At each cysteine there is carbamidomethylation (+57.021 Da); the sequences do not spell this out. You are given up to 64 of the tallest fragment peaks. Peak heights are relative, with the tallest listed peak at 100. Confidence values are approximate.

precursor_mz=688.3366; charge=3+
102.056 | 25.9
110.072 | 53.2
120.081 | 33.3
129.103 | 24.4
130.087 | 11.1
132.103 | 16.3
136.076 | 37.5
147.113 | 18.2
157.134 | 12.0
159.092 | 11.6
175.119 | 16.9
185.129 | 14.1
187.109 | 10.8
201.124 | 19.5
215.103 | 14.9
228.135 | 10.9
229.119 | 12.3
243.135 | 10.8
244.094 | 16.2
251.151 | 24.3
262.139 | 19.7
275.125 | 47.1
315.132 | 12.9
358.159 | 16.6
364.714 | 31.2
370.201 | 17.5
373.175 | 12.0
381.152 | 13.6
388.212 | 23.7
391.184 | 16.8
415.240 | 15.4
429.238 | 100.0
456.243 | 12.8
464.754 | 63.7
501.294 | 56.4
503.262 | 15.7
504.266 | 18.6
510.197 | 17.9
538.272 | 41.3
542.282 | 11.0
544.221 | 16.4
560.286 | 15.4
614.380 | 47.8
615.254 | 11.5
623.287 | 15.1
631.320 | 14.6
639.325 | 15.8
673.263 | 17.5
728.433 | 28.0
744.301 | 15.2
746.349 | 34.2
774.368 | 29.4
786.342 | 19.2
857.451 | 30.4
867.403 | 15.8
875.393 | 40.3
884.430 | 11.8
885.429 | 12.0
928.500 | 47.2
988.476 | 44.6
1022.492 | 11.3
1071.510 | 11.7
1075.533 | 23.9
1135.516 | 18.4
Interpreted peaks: imm E 102.06 | imm H 110.07 | y1 132.10 | imm Y 136.08 | y2-18 185.13 | int IN 228.14 | int LE 243.14 | int NE 244.09 | b4^2 251.15 | b2 275.13 | int NEA 315.13 | int LED 358.16 | b6^2 364.71 | b3-18 370.20 | int DAGH 381.15 | b3 388.21 | b7^2 429.24 | b8-17^2 456.24 | b8^2 464.75 | b4 501.29 | y4 503.26 | b9^2 538.27 | y5 560.29 | b5 614.38 | y6 631.32 | y7 746.35 | y8 875.39 | b8 928.50 | y9 988.48 | y10-64 1071.51 | b9 1075.53 | y10 1135.52
Candidate: HHLIINEAM[Oxidation]LEDAGHYAL - confident
Calculated mass: 2061.9942 Da
Share of listed intensity explained: 64%
Source protein: Myosin-binding protein C, cardiac-type (MYBPC3, Q14896)
Residues: 510-527
Neutral mass: 2061.988 Da
Specificity: one end was not made by the enzyme

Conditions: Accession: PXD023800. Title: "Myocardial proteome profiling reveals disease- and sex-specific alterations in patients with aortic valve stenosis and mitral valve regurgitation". The sample analysed here came from Homo sapiens. Conditions of this sample: run type: pooled QC; method: Q Exactive HF-X, label-free data-dependent acquisition, unfractionated. The peptides come from proteins digested with trypsin. Method used for fragmentation: HCD.